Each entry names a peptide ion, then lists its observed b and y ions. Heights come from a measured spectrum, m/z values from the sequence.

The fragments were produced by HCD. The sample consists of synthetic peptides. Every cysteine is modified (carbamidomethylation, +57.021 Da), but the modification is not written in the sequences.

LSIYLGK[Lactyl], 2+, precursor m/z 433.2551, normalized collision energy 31
201.123	21	b(2)+
219.134	44	y(1)+
276.155	448	y(2)+
276.655	4	y(4)++
314.207	560	b(3)+
389.239	21	y(3)+
477.271	49	b(4)+
552.303	999	y(4)+
590.355	45	b(5)+
647.376	26	b(6)+
665.387	475	y(5)+
752.419	4	y(6)+

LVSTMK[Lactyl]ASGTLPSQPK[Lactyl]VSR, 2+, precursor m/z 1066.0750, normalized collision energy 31
175.119	462	y(1)+
213.160	68	b(2)+
262.151	119	y(2)+
300.192	31	b(3)+
361.219	47	y(3)+
401.239	53	b(4)+
532.280	41	b(5)+
561.336	78	y(4)+
581.313	24	b(11)++
658.388	606	y(5)+
664.862	6	y(12)++
732.396	107	b(6)+
786.447	34	y(6)+
803.433	122	b(7)+
873.479	30	y(7)+
890.465	12	b(8)+
970.532	999	y(8)+
1083.616	208	y(9)+
1184.663	187	y(10)+
1241.685	324	y(11)+
1328.717	384	y(12)+
1399.754	383	y(13)+
1473.762	21	b(14)+
1599.870	154	y(14)+
1730.911	10	y(15)+
1918.990	6	y(17)+

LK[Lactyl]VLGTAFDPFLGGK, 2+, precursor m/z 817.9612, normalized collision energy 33
147.113	87	y(1)+
204.134	34	y(2)+
261.156	197	y(3)+
314.207	999	b(2)+
374.240	179	y(4)+
413.276	477	b(3)+
521.308	34	y(5)+
526.360	28	b(4)+
618.361	926	y(6)+
733.388	97	y(7)+
880.456	60	y(8)+
951.493	84	y(9)+
1052.541	75	y(10)+
1109.563	311	y(11)+
1222.647	235	y(12)+
1321.715	185	y(13)+

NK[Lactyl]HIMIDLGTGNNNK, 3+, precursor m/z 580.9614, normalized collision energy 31
131.081	183	y(2)++
147.113	656	y(1)+
261.156	87	y(2)+
283.158	139	b(4)++
315.166	248	b(2)+
324.159	242	y(6)++
348.679	127	b(5)++
352.670	10	y(7)++
409.212	270	y(8)++
452.225	541	b(3)+
462.734	607	b(7)++
489.242	249	y(4)+
547.787	28	b(9)++
565.309	525	b(4)+
645.330	40	y(12)++
647.311	534	y(6)+
696.350	708	b(5)+
704.332	999	y(7)+
713.859	57	y(13)++
809.434	247	b(6)+
813.917	79	y(14)++
924.461	577	b(7)+
932.443	163	y(9)+
1037.545	44	b(8)+
1045.527	6	y(10)+

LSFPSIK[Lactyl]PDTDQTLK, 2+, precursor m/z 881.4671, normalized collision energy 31
147.113	133	y(1)+
201.123	154	b(2)+
260.197	27	y(2)+
348.192	24	b(3)+
361.245	35	y(3)+
445.245	33	b(4)+
489.303	109	y(4)+
532.277	19	b(5)+
559.290	81	y(9)++
604.330	37	y(5)+
615.832	35	y(10)++
645.361	58	b(6)+
705.378	124	y(6)+
707.875	460	y(12)++
781.409	197	y(13)++
820.405	103	y(7)+
917.457	999	y(8)+
1117.573	358	y(9)+
1230.658	75	y(10)+
1317.690	97	y(11)+
1414.742	186	y(12)+

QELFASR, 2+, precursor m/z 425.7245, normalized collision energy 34
175.119	999	y(1)+
258.108	158	b(2)+
262.151	429	y(2)+
333.188	500	y(3)+
371.193	61	b(3)+
480.257	698	y(4)+
593.341	610	y(5)+
722.383	142	y(6)+

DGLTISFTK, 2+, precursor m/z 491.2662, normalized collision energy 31
147.113	197	y(1)+
173.056	201	b(2)+
248.160	261	y(2)+
286.140	216	b(3)+
298.176	23	y(5)++
348.700	10	y(6)++
387.187	121	b(4)+
395.229	133	y(3)+
405.242	22	y(7)++
433.753	1	y(8)++
482.261	617	y(4)+
500.271	4	b(5)+
595.345	426	y(5)+
696.393	999	y(6)+
809.477	59	y(7)+
866.498	19	y(8)+

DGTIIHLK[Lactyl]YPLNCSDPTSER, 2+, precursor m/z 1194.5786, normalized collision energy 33
175.119	114	y(1)+
274.103	165	b(3)+
304.162	13	y(2)+
387.187	135	b(4)+
391.194	19	y(3)+
500.271	62	b(5)+
589.294	999	y(5)+
637.330	274	b(6)+
704.321	21	y(6)+
750.414	212	b(7)+
791.353	21	y(7)+
819.875	21	y(13)++
950.531	228	b(8)+
1113.594	138	b(9)+

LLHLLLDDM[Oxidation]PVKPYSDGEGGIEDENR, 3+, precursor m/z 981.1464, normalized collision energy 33
175.119	210	y(1)+
227.175	57	b(2)+
289.162	106	y(2)+
364.234	999	b(3)+
418.204	234	y(3)+
477.318	265	b(4)+
533.231	103	y(4)+
590.402	188	b(5)+
662.274	73	y(5)+
703.487	90	b(6)+
769.324	78	y(14)++
775.358	44	y(6)+
818.513	65	b(7)+
832.380	61	y(7)+
833.371	151	y(15)++
889.401	248	y(8)+
931.432	92	y(17)++
933.540	102	b(8)+
1075.465	376	y(10)+
1080.576	227	b(9)+
1176.518	74	y(21)++
1190.492	87	y(11)+
1233.060	102	y(22)++
1276.697	50	b(11)+
1277.524	198	y(12)+
1289.603	84	y(23)++
1440.587	125	y(13)+
1537.640	919	y(14)+
1665.735	105	y(15)+